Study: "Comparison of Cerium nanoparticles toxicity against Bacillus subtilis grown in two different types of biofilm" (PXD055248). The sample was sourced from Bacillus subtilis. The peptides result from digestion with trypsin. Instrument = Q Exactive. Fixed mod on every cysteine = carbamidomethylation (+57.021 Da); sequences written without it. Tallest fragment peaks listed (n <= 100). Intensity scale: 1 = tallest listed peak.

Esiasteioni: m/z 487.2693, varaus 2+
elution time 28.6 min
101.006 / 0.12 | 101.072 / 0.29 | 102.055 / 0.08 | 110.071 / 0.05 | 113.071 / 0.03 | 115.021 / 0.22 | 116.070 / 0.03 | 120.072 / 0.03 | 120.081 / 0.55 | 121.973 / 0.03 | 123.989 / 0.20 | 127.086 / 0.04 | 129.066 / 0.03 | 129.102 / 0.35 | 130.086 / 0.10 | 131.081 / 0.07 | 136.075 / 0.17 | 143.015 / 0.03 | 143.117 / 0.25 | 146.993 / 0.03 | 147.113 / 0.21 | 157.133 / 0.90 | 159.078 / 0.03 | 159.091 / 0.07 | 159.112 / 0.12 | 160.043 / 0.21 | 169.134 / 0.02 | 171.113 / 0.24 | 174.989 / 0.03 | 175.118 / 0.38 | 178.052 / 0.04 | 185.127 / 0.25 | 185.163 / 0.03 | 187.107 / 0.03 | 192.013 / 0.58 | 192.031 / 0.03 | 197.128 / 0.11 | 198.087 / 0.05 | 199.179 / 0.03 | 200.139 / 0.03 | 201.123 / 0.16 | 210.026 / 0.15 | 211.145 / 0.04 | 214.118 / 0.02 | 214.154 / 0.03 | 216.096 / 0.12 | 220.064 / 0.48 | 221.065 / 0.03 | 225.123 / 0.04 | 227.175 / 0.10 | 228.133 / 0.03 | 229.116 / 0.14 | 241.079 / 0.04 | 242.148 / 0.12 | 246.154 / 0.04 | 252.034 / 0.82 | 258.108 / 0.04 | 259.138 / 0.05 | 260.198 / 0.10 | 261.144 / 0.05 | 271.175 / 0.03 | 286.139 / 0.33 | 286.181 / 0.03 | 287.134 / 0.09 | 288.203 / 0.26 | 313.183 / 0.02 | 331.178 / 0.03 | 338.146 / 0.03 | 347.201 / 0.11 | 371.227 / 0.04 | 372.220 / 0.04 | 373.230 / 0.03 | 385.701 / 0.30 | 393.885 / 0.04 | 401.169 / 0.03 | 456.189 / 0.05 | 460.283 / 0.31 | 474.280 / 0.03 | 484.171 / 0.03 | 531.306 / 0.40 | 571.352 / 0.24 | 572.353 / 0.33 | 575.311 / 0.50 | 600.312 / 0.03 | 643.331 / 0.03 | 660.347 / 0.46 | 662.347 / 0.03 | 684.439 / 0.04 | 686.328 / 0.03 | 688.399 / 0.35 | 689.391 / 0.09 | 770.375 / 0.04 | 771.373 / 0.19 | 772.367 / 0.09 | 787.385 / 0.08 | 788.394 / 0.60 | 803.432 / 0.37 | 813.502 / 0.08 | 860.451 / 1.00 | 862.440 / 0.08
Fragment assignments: a2 at 143.117, b2 at 171.113, y1 at 175.118, y2 at 246.154, b3 at 286.139, y3 at 347.201, y4 at 460.283, y5 at 575.311, y6 at 688.399, y7 at 803.432, y8 at 860.451
Match: IGDLDLTAR
Confidence: 99%
Modified residues: none | Chemical formula: C41H72N12O15 | Matched intensity: 25% | Backbone bonds with an ion: 8 of 8 | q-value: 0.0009 | From protein: Putative dipeptidase YkvY (ykvY, O31689) | Protein positions: 271-279 | Observed mass: 972.524 Da